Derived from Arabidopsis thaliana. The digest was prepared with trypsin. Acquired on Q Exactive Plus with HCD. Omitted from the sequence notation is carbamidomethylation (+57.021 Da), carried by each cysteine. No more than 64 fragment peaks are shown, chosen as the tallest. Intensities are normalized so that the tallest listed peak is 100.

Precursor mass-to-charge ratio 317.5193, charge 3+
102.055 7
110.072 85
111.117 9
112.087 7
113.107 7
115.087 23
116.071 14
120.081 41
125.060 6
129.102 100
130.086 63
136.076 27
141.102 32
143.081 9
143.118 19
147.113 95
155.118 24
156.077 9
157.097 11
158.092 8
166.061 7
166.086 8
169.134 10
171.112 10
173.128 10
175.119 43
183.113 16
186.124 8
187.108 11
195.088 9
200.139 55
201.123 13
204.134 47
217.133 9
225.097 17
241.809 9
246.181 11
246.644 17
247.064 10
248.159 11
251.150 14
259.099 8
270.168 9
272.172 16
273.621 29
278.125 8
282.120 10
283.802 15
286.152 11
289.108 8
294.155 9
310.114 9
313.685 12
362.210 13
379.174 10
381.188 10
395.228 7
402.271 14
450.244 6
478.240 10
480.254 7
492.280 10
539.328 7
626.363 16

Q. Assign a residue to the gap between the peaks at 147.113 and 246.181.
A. Subtraction gives 99.068, which matches the residue mass of valine (V) (99.068).

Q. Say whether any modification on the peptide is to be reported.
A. No, none.

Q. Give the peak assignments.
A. {"y1 +K": 147.113, "y2 +V": 246.181, "y3^2+ +V": 173.128, "y4 +G": 402.271, "y5 +H": 539.328, "y5^2+": 270.168, "y6 +S": 626.363, "y6^2+": 313.685, "y7^2+ +P": 362.210, "y7^3+": 241.809, "y1-H2O": 129.102, "y1-NH3": 130.086, "a2": 200.139, "int. SHG": 282.120, "int. HGV": 294.155, "int. PSHG": 379.174, "int. SHGV": 381.188, "int. PSHGV": 478.240, "imm. H": 110.072}

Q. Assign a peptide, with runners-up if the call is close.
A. NIPSHGVVK
Posterior probability: 99%